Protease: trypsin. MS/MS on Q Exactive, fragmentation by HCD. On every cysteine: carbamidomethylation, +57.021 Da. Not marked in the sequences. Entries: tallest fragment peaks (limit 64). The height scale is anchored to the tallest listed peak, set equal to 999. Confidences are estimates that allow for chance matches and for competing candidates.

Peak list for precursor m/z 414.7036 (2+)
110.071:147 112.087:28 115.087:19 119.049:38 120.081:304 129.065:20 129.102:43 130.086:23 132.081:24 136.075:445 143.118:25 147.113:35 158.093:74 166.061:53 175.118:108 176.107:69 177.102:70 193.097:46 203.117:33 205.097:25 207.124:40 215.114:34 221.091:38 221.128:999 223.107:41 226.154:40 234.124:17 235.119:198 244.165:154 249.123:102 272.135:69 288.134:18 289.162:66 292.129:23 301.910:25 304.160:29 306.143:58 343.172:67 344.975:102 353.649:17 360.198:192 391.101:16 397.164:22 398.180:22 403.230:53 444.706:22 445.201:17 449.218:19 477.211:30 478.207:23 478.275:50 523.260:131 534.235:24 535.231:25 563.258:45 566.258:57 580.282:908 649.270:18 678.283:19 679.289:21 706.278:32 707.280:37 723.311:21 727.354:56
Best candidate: TFGYAGGR - 0.99
Calculated mass: 827.3926 Da
Mass error: +0.1 ppm
Share of listed intensity explained: 70%
Backbone bonds with an ion: 6 of 7
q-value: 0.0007
Order taken from the database: none
Fragment annotation:
110.071 147 unassigned
112.087 28 imm. R-NH3
115.087 19 unassigned
119.049 38 unassigned
120.081 304 imm. F
129.065 20 AG internal
129.102 43 unassigned
130.086 23 unassigned
132.081 24 unassigned
136.075 445 imm. Y
143.118 25 unassigned
147.113 35 unassigned
158.093 74 y1-NH3
166.061 53 unassigned
175.118 108 y1
176.107 69 unassigned
177.102 70 FG-CO internal
193.097 46 GY-CO internal
203.117 33 unassigned
205.097 25 FG internal
207.124 40 unassigned
215.114 34 y2-NH3
221.091 38 GY internal
221.128 999 a2
223.107 41 unassigned
226.154 40 unassigned
234.124 17 unassigned
235.119 198 unassigned
244.165 154 unassigned
249.123 102 b2
272.135 69 y3-NH3
288.134 18 b3-H2O
289.162 66 y3
292.129 23 GYA internal
301.910 25 unassigned
304.160 29 unassigned
306.143 58 b3
343.172 67 y4-NH3
344.975 102 unassigned
353.649 17 unassigned
360.198 192 y4
391.101 16 unassigned
397.164 22 unassigned
398.180 22 unassigned
403.230 53 unassigned
444.706 22 unassigned
445.201 17 unassigned
449.218 19 unassigned
477.211 30 unassigned
478.207 23 unassigned
478.275 50 unassigned
523.260 131 y5
534.235 24 unassigned
535.231 25 unassigned
563.258 45 y6-NH3
566.258 57 unassigned
580.282 908 y6
649.270 18 unassigned
678.283 19 unassigned
679.289 21 unassigned
706.278 32 unassigned
707.280 37 unassigned
723.311 21 unassigned
727.354 56 y7